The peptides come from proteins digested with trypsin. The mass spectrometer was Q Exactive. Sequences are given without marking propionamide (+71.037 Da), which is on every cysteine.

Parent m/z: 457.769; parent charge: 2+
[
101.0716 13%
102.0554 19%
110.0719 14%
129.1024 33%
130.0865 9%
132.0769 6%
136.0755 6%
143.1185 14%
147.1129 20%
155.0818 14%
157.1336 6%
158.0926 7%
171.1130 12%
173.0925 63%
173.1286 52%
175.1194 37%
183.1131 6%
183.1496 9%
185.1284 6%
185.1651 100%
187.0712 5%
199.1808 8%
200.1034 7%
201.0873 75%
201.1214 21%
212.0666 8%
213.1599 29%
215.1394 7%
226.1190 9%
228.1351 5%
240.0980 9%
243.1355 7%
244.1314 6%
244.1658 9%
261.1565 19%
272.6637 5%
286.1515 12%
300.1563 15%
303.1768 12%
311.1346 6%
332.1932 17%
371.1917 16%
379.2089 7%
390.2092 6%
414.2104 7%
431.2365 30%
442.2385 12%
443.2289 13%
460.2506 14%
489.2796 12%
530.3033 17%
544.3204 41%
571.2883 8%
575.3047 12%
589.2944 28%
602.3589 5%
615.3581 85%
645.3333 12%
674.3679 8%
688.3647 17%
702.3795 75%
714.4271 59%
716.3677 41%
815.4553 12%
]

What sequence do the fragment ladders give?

A precursor at m/z 457.769 with charge 2+ means a neutral mass of 913.523 Da.

y ladder from the C-terminus, baseline water + proton = 19.018:
y1 147.1129: +128.0951 = K
y2 261.1565: +114.0436 = N
y3 332.1932: +71.0367 = A
y4 460.2506: +128.0574 = Q
y5 589.2944: +129.0438 = E
y6 702.3795: +113.0851 = L/I
y7 815.4553: +113.0758 = L/I
Interval from the last y ion to the full peptide (MH+): 99.08 = V

The spectrum matches VIIEQANK, whose calculated mass is 913.523 Da. The ladders do not distinguish L from I.

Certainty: 99%
Assigned peaks: 101.0716 [immonium Q], 102.0554 [immonium E], 129.1024 [y1-H2O], 130.0865 [y1-NH3], 147.1129 [y1], 185.1651 [a2], 213.1599 [b2], 244.1314 [y2-NH3], 261.1565 [y2], 332.1932 [y3], 371.1917 [internal IEQ], 442.2385 [y4-H2O], 443.2289 [y4-NH3], 460.2506 [y4], 571.2883 [y5-H2O], 589.2944 [y5], 702.3795 [y6], 815.4553 [y7]